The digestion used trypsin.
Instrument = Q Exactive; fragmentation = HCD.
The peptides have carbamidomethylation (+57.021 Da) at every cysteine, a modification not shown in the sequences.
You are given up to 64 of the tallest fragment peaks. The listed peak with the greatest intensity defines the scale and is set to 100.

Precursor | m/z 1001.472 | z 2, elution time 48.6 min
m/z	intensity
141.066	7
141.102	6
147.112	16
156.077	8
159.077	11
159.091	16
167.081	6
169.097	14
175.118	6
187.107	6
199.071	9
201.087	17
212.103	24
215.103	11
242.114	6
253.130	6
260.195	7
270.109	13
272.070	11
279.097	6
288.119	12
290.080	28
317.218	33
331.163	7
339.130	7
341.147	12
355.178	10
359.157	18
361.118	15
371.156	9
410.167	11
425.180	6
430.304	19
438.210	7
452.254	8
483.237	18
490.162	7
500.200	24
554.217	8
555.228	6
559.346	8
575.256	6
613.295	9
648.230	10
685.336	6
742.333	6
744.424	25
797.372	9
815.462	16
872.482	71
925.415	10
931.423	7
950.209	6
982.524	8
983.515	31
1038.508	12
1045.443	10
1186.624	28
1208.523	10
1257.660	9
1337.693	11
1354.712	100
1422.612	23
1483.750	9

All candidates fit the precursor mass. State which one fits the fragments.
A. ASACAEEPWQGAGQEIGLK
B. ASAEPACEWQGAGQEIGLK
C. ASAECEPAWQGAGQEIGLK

C, namely ASAECEPAWQGAGQEIGLK. Compare the matched b and y ions: 10 for A, 11 for B and 15 for C.

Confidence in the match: high
Peak identities: 141.066 b2-H2O, 141.102 internal PA-CO, 147.112 y1, 159.077 b2, 159.091 imm W, 169.097 internal PA, 201.087 internal AE, 212.103 b3-H2O, 260.195 y2, 270.109 internal SAE-H2O, 272.070 internal EC-H2O, 288.119 internal SAE, 290.080 internal EC, 317.218 y3, 331.163 a4, 341.147 b4-H2O, 355.178 internal PAW, 359.157 b4, 361.118 internal AEC, 430.304 y4, 483.237 internal PAWQ, 490.162 internal AECE, 559.346 y5, 648.230 b6, 744.424 y7, 815.462 y8, 872.482 y9, 982.524 y10-H2O, 983.515 y10-NH3, 1186.624 y11, 1257.660 y12, 1337.693 y13-NH3, 1354.712 y13, 1483.750 y14